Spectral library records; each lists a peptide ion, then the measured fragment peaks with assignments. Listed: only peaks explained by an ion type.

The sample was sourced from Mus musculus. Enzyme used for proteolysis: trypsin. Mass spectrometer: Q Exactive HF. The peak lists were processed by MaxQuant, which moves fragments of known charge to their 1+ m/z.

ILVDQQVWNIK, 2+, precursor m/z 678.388
147.11  11.7 y1+
159.09  2.1 immonium W
185.16  14.0 LV-CO internal
187.11  2.7 VD-CO internal
199.18  88.4 a2+
200.14  3.9 QV-CO internal
213.16  5.6 LV internal
215.10  3.6 VD internal
227.18  92.8 b2+
228.13  2.7 QV internal
244.09  2.7 DQ internal
260.20  9.3 y2+
301.13  2.1 WN internal
326.24  3.8 b3+
328.19  1.2 LVD internal
343.16  2.8 VDQ internal
356.19  2.2 QQV internal
357.21  2.9 y3-NH3+
372.15  10.5 DQQ internal
374.24  23.6 y3+
400.20  2.7 VWN internal
471.22  20.7 VDQQ internal
543.29  5.8 y4-NH3+
556.30  7.7 y9-H2O++
560.32  59.1 y4+
659.39  25.0 y5+
770.42  2.4 y6-NH3+
787.45  21.3 y6+
898.48  9.0 y7-NH3+
915.51  16.8 y7+
1013.51  3.4 y8-NH3+
1030.53  100.0 y8+
1112.57  2.0 y9-NH3+
1129.60  93.1 y9+
1242.68  15.7 y10+
Reliability: 99%